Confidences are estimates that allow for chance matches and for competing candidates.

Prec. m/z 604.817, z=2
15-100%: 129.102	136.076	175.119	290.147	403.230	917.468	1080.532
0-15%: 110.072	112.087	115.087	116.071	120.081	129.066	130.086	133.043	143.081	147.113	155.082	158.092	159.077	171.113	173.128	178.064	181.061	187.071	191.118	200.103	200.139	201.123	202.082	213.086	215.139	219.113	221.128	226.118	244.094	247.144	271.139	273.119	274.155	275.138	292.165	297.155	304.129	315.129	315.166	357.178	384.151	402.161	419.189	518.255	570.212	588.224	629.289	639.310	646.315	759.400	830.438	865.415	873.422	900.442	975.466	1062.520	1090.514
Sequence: KYSAIQDLDR
Conf.: firm
Molecular formula: C52H85N15O18
Calculated monoisotopic mass: 1207.6197 Da
Share of listed intensity explained: 56%
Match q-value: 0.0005
Measured neutral mass: 1207.619 Da
Residues the ladder does not order: none
Fragment annotation:
mz,ion
175.119,y1
917.468,y8
1080.532,y9
290.147,y2
403.230,y3
136.076,imm Y
830.438,y7
759.400,y6
646.315,y5
273.119,y2-NH3
158.092,y1-NH3
292.165,b2
518.255,y4
274.155,b2-H2O
244.094,int. QD
159.077,int. SA
112.087,imm R-NH3
275.138,b2-NH3
1062.520,y9-H2O
629.289,y5-NH3
357.178,int. IQD
900.442,y8-NH3

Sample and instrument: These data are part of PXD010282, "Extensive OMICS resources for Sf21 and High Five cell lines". Species in the dataset: Spodoptera frugiperda and Trichoplusia ni. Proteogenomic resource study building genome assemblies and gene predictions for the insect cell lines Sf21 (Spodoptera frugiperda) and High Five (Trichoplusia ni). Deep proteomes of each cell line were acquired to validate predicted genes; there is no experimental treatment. Recorded for this sample: strain: Sf21; material: cells; extract: tryptic peptides, high pH reversed-phase prefractionated; method: MaxQuant Andromeda peak list, HCD FTMS. Proteins were cut into peptides with trypsin. Where isotope peaks gave a fragment's charge, it was converted to its singly charged m/z.